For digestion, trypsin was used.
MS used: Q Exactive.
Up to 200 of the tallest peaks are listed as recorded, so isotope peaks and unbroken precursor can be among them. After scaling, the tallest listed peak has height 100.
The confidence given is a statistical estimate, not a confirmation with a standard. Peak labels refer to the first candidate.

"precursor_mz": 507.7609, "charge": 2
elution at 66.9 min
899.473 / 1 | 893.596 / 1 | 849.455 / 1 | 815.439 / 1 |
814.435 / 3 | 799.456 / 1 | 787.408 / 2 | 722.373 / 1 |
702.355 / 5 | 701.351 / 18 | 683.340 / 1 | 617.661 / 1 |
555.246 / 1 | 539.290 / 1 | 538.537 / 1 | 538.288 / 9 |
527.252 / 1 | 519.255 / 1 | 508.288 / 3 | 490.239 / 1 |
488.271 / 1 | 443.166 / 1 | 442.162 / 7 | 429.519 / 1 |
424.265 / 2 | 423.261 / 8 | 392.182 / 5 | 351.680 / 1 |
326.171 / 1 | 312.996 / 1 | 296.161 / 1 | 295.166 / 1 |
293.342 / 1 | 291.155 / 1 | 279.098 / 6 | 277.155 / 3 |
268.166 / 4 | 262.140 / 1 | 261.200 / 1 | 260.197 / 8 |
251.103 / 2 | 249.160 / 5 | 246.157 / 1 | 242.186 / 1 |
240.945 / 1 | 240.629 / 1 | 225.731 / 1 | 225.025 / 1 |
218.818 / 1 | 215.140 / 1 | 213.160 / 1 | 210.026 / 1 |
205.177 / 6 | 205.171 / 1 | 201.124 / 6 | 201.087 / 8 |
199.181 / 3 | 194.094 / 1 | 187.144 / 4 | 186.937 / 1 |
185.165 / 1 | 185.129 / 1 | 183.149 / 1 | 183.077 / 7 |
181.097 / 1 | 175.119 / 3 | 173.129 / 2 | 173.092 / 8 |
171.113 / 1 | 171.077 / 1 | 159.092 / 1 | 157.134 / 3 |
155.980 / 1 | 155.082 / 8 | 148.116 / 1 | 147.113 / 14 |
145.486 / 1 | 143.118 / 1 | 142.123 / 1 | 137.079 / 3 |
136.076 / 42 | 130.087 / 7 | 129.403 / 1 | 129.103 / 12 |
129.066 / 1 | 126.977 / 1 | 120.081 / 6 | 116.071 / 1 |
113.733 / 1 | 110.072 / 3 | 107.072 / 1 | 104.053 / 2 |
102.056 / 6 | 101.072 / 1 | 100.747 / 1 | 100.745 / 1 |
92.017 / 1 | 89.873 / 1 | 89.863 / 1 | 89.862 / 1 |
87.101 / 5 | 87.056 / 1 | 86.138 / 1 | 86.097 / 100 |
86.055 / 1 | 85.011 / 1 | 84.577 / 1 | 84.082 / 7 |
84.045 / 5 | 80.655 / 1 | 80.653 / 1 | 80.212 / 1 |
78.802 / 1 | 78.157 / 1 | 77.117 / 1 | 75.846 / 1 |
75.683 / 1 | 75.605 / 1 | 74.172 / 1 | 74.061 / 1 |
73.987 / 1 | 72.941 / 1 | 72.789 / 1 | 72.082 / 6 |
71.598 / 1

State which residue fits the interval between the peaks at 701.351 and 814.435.
The spacing comes out at 113.084. That corresponds to leucine or isoleucine (L/I), residue mass 113.084.

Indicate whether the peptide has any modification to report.
The answer is no.

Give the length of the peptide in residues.
8 residues long.

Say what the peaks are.
Imm-E-H2O 84.045; Imm-K-NH3 84.082; Imm-L/I 86.097; Imm-L/I iso1 87.101; a(1) 102.056; y(1)-H2O 129.103; y(1)-NH3 130.087; Imm-Y 136.076; Imm-Y iso1 137.079; y(1) 147.113; y(1) iso1 148.116; AI-CO internal 157.134; a(2) 173.092; b(2)-H2O 183.077; AI internal 185.129; b(2) 201.087; y(2)-H2O 242.186; IY-CO internal 249.160; YD-CO internal 251.103; y(2) 260.197; y(2) iso1 261.200; IY internal 277.155; YD internal 279.098; b(3)-H2O 296.161; IYD internal 392.182; y(3) 423.261; y(3) iso1 424.265; YDY internal 442.162; YDY internal iso1 443.166; y(4) 538.288; y(4) iso1 539.290; IYDY internal 555.246; y(5)-H2O 683.340; y(5) 701.351; y(5) iso1 702.355; y(6) 814.435; y(6) iso1 815.439

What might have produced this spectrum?
- EAIYDYLK (confidence 99%)